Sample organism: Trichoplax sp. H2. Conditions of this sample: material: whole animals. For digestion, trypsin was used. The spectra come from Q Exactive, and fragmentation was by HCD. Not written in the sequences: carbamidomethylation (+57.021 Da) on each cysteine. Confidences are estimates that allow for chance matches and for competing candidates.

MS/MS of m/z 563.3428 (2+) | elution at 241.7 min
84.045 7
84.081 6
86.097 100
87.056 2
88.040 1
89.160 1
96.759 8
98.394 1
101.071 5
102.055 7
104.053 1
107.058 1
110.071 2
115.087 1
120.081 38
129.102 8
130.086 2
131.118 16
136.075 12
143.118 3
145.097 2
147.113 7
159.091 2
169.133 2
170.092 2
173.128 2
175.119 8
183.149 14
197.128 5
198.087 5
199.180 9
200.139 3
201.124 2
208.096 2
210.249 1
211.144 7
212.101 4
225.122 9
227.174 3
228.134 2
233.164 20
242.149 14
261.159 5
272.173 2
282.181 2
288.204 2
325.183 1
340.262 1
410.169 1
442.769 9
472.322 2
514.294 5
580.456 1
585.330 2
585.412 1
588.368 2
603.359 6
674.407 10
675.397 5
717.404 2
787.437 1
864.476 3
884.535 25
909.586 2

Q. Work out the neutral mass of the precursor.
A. The value is 1124.671 Da, the product of (m/z − 1.00728) and 2.

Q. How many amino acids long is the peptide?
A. Length: 10 residues.

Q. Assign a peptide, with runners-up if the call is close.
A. LQPIAFALPR
Confidence: 95%
Alternatives: n/a

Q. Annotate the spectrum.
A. 175.119: y1 +R; 272.173: y2 +P; 603.359: y5 +FAL; 674.407: y6 +A; 884.535: y8 +PI; 442.769: y8^2+; 242.149: b2 +LQ; 225.122: b2-NH3; 183.149: PI-CO internal; 211.144: PI internal; 282.181: PIA internal; 84.045: Q-NH3 immonium; 86.097: L/I immonium; 101.071: Q immonium; 120.081: F immonium